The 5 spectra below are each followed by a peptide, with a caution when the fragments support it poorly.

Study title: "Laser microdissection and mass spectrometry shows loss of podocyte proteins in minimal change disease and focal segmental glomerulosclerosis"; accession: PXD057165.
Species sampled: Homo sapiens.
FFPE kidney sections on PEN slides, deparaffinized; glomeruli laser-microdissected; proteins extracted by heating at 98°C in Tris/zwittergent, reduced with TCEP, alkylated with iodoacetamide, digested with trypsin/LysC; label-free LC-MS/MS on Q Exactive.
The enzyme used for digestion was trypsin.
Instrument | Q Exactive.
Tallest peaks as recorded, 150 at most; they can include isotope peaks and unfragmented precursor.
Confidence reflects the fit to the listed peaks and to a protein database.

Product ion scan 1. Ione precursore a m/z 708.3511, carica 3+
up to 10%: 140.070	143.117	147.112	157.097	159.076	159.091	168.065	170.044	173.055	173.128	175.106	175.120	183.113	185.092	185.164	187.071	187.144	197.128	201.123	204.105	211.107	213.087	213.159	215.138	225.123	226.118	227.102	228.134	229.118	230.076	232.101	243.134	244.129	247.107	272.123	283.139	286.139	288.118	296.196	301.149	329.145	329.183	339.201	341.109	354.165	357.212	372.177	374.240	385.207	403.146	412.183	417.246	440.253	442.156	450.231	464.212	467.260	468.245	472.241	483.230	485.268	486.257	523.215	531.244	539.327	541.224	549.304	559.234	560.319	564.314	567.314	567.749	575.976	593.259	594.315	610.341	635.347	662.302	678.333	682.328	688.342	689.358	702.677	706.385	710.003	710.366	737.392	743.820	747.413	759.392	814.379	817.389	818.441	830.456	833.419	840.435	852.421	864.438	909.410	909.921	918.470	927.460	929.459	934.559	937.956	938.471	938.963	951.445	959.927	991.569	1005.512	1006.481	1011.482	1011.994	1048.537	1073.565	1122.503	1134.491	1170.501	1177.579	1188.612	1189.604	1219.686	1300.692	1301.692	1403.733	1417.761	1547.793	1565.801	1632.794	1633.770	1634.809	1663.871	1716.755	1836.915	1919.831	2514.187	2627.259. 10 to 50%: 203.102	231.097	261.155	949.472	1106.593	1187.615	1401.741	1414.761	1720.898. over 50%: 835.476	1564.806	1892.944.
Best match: TEGDGVYTLNNEK[+14.0157]QWINK (70%) or TEGDGVYTLNNE[+14.0157]KQWINK (20%)
Assigned peaks, taking the likeliest candidate:
y(1): 147.112
internal-GV: 157.097
internal-EG-CO: 159.076
imm(W): 159.091
internal-GD: 173.055
internal-EG: 187.071
internal-TL-CO: 187.144
internal-TL-H2O: 197.128
a(2): 203.102
a(2) M+1: 204.105
b(2)-H2O: 213.087
internal-TL: 215.138
internal-LN: 228.134
internal-GDG: 230.076
b(2): 231.097
b(2) M+1: 232.101
y(2)-NH3: 244.129
y(2): 261.155
internal-DGV: 272.123
b(3): 288.118
internal-GDGV: 329.145
internal-TLN: 329.183
y(3)-NH3: 357.212
y(3): 374.240
b(4): 403.146
b(5)-H2O: 442.156
b(6)-H2O: 541.224
b(6): 559.234
y(4): 560.319
y(9) 2+: 594.315
parent-NH3 3+: 702.677
y(15) 2+: 918.470
y(16)-NH3 2+: 938.471
y(17) 2+: 1011.482
y(8): 1073.565
y(9): 1187.615
y(9) M+1: 1188.612
y(10): 1300.692
y(10) M+1: 1301.692
y(11): 1401.741
y(12)-NH3: 1547.793
y(12): 1564.806
y(12) M+1: 1565.801
y(13): 1663.871
y(14): 1720.898
y(16): 1892.944

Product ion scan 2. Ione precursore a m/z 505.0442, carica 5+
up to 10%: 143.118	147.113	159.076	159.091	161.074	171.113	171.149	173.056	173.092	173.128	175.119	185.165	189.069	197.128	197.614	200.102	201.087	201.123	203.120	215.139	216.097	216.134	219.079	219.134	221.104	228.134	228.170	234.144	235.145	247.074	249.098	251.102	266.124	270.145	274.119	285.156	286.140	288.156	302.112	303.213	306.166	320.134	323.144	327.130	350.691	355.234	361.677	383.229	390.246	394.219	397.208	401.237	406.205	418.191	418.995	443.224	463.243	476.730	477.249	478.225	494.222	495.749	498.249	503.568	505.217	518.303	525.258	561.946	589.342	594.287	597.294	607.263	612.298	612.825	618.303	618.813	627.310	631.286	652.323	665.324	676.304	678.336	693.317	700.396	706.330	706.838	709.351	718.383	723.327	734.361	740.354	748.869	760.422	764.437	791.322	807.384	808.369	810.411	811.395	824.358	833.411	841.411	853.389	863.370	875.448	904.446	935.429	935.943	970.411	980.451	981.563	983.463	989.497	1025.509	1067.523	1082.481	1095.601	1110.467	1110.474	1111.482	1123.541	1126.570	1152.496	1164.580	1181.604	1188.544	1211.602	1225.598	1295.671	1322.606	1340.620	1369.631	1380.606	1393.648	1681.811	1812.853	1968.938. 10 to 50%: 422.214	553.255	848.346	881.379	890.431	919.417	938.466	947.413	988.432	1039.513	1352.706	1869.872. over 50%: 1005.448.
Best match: HQGVMVGMGQK[+14.0157]DSYVGDEAQSKR (70%) or HQGVMVGMGQKD[+14.0157]SYVGDEAQSKR (15%)
Assigned peaks, taking the likeliest candidate:
y(1): 175.119
b(2)-NH3: 249.098
b(2): 266.124
internal-QGV: 285.156
y(2): 303.213
b(3): 323.144
y(6)-H2O 2+: 350.691
y(3): 390.246
a(4): 394.219
b(4): 422.214
internal-GQK[+14.0157]D: 443.224
y(4): 518.303
a(5): 525.258
b(5): 553.255
y(5): 589.342
b(6): 652.323
b(7): 709.351
y(6): 718.383
y(13)-NH3 2+: 740.354
y(13) 2+: 748.869
b(15)-H2O 2+: 807.384
y(7): 833.411
y(15) 2+: 841.411
y(8): 890.431
y(9): 989.497
b(13): 1369.631
y(15): 1681.811
y(16): 1812.853
y(17): 1869.872
y(18): 1968.938

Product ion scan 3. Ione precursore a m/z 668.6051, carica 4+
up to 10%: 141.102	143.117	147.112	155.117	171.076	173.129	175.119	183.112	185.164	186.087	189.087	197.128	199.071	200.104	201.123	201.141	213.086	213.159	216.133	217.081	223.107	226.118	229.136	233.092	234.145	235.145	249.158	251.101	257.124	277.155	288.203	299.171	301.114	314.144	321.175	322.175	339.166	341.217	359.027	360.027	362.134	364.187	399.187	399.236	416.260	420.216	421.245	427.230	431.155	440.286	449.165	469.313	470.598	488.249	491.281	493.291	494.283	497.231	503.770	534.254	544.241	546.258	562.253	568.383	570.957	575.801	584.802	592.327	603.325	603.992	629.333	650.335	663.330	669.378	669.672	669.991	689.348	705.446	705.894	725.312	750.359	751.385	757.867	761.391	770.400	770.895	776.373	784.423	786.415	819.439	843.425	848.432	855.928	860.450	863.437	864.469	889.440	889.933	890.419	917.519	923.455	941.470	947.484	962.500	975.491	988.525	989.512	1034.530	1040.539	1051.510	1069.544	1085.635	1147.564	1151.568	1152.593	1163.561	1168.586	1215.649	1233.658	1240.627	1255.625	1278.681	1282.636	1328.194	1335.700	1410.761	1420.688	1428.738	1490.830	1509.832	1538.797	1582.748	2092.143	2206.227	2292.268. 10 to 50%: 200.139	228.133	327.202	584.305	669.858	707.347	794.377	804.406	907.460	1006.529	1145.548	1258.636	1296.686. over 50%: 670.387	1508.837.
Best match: unassigned

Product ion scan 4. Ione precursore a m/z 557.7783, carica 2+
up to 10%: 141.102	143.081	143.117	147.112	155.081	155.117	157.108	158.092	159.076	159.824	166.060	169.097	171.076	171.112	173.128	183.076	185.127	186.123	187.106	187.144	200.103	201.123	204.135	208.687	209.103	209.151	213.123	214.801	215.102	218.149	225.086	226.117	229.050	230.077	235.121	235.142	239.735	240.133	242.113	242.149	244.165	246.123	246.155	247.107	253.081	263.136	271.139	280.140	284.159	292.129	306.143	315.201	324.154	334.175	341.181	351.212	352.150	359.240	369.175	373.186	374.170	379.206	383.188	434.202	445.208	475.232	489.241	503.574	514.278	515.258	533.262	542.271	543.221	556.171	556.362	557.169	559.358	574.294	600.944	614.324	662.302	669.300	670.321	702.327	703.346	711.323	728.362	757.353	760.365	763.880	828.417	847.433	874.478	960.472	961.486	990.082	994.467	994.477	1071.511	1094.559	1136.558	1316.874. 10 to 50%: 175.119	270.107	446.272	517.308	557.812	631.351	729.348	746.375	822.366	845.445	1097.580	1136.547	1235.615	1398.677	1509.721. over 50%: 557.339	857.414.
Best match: [+26.0157]-QDVDNASLAR (90%)
Modified residues: an acetaldehyde adduct on the N-terminus
Assigned peaks:
b(1): 155.081
y(1)-H2O: 157.108
y(1)-NH3: 158.092
y(1): 175.119
a(2): 242.113
y(2): 246.155
b(2)-NH3: 253.081
b(2): 270.107
a(3): 341.181
b(3)-NH3: 352.150
y(3): 359.240
b(3): 369.175
y(4): 446.272
y(5): 517.308
y(6)-NH3: 614.324
y(6): 631.351
y(7)-H2O: 728.362
y(7)-NH3: 729.348
y(7): 746.375
y(8)-NH3: 828.417
y(8): 845.445
y(9): 960.472

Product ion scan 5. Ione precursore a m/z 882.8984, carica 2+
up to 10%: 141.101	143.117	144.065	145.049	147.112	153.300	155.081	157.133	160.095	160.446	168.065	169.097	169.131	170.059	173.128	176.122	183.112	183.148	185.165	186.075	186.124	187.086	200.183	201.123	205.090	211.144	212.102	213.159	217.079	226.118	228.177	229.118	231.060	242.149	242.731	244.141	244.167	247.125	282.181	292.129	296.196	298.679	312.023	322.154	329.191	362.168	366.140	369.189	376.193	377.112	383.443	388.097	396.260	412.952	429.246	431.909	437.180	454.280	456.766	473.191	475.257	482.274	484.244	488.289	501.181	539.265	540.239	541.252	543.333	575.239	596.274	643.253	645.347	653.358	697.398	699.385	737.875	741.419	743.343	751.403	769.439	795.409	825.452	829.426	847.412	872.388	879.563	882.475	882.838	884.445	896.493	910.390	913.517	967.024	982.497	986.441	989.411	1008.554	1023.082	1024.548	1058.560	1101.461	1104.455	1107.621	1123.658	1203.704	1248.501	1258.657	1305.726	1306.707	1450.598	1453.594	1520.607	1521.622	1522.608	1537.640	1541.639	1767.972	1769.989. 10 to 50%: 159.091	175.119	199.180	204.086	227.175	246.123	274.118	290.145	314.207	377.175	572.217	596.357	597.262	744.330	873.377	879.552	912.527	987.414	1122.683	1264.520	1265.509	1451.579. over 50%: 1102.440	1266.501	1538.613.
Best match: LISWYDNEFGYSN[+0.9840]R (99%)
Modified residues: deamidation on N13
Assigned peaks:
imm(W): 159.091
imm(W) M+1: 160.095
internal-IS-CO: 173.128
y(1): 175.119
y(1) M+1: 176.122
internal-IS-H2O: 183.112
a(2): 199.180
a(2) M+1: 200.183
internal-IS: 201.123
b(2): 227.175
b(2) M+1: 228.177
internal-SW-CO: 246.123
internal-SW-CO M+1: 247.125
internal-SW: 274.118
y(2): 290.145
b(3)-H2O: 296.196
b(3): 314.207
y(3): 377.175
internal-SWY: 437.180
b(4)-H2O: 482.274
y(4): 540.239
y(5): 597.262
y(6): 744.330
y(7): 873.377
y(8): 987.414
y(9): 1102.440
y(10): 1265.509
y(11): 1451.579
y(12)-H2O: 1520.607
y(12)-H2O M+1: 1521.622
y(12): 1538.613